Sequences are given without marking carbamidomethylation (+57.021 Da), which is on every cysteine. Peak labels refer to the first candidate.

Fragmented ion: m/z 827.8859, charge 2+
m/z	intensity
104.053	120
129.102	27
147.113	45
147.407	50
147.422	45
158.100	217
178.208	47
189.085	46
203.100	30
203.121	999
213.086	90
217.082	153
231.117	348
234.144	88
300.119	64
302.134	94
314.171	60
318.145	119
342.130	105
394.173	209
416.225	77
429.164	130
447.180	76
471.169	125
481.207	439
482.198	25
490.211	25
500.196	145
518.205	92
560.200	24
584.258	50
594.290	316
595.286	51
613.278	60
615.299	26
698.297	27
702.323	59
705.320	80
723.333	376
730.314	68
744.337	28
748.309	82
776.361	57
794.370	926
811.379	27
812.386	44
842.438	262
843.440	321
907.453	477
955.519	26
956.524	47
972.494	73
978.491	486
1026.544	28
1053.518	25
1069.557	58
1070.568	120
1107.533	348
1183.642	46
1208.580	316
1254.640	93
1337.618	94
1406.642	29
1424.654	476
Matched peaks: 147.113 (y1), 234.144 (y2), 394.173 (y3), 481.207 (y4), 594.290 (y5), 723.333 (y6), 794.370 (y7), 907.453 (y8), 978.491 (y9), 1107.533 (y10), 1208.580 (y11), 1337.618 (y12), 1424.654 (y13), 231.117 (b2), 318.145 (b3), 129.102 (y1-H2O), 705.320 (y6-H2O), 776.361 (y7-H2O), 1406.642 (y13-H2O), 203.121 (a2), 189.085 (internal-SE-CO), 217.082 (internal-SE), 302.134 (internal-TEA), 314.171 (internal-EAI), 104.053 (immonium M), 595.286 (y5 isotope)
Peptide call: MVSETEAIAELSCSK 0.99
Modifications: only the fixed ones; Calculated mass: 1653.7590 Da; Precursor mass error: -1.0 ppm; Share of listed intensity explained: 70%; Bonds covered: 13 of 14; Order not shown by the fragments: M1-V2

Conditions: Conditions of this sample: run type: standard; material: synthetic tryptic peptide pool. Data were collected with HCD fragmentation on Orbitrap Fusion ETD. These are synthetic peptides, not a digest.